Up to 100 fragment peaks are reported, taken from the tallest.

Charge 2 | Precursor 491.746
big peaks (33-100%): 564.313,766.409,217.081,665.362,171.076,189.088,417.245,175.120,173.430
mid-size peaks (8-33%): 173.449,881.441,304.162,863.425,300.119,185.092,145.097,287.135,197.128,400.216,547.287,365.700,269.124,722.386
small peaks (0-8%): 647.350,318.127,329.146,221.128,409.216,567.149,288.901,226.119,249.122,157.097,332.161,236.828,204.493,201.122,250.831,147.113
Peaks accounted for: {"y(1)": 175.120, "y(2)": 304.162, "y(3)": 417.245, "y(4)": 564.313, "y(5)": 665.362, "y(6)": 766.409, "y(7)": 881.441, "b(2)": 217.081, "b(3)": 318.127, "y(2)-NH3": 287.135, "y(3)-NH3": 400.216, "y(4)-NH3": 547.287, "y(5)-H2O": 647.350, "y(7)-H2O": 863.425, "b(3)-H2O": 300.119, "a(2)": 189.088, "internal TF-CO": 221.128, "internal TF": 249.122}
Best candidate: TDTTFLER, probability 99%
PTMs: none
Molecular formula: C42H67N11O16
Monoisotopic mass: 981.4767 Da
Intensity explained: 71%
Bond coverage: 7 of 7
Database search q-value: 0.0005
Taxon: Clostridioides difficile
Observed mass: 981.477 Da
Order taken from the database: none

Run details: The origin of the sample is Clostridioides difficile 630. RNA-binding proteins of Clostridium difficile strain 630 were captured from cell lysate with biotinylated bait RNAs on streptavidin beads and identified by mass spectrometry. Experimental condition: strain: 630; material: cell lysate; extract: RNA-bait pull-down eluate (streptavidin beads). Digested with trypsin. Mass spectrometer Orbitrap Fusion, fragmentation HCD.